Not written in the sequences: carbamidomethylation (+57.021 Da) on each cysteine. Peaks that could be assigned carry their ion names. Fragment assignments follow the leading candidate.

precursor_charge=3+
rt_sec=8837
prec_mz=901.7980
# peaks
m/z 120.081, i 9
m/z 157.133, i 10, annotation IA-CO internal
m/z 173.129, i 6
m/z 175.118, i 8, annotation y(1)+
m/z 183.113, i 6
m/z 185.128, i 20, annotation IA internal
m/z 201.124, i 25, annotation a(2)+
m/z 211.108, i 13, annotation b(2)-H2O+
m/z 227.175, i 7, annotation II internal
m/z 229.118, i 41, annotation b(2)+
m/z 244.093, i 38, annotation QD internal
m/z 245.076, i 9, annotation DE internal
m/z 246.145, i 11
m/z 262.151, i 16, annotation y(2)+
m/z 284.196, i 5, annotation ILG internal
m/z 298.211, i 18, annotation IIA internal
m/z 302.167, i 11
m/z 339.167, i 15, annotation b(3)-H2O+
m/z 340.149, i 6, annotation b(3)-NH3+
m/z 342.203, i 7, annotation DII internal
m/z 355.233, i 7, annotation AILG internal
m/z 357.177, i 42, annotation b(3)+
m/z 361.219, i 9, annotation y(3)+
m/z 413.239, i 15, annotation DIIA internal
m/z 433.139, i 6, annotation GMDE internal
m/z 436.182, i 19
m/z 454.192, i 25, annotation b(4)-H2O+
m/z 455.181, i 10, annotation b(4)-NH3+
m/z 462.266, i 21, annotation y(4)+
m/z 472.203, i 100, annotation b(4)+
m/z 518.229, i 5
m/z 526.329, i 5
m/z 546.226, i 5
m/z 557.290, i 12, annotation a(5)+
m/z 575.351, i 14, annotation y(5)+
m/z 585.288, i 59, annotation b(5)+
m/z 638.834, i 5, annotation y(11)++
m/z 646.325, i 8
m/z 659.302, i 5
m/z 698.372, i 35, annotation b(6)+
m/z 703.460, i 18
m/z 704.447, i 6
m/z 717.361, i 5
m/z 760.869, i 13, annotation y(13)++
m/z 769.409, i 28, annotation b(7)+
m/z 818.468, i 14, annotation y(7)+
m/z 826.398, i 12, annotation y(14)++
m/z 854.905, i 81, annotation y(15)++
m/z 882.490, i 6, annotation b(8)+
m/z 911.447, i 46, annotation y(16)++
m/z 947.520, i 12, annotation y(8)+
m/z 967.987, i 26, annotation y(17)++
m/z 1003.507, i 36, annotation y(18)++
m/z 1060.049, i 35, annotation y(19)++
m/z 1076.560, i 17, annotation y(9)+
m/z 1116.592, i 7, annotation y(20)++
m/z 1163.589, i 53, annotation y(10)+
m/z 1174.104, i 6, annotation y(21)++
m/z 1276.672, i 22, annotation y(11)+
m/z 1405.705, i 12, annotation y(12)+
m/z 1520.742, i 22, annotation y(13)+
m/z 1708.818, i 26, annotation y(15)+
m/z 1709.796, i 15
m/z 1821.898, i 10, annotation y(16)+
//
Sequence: [+27.9949]-SLQDIIAILGMDELSEEDKLTVSR - 75% or S[+27.9949]LQDIIAILGMDELSEEDKLTVSR - 15%
Protein: ATP synthase F(1) complex catalytic subunit beta, mitochondrial (Atp5f1b, P56480)

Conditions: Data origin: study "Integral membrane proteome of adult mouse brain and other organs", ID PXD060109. Origin (species): Mus musculus. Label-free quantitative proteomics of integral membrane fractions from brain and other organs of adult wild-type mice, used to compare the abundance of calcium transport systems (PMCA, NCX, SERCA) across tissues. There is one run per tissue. Experimental condition: genotype: wild type; material: heart; extract: integral membrane fraction (carbonate-extracted); time: adult. The enzyme used for digestion was trypsin.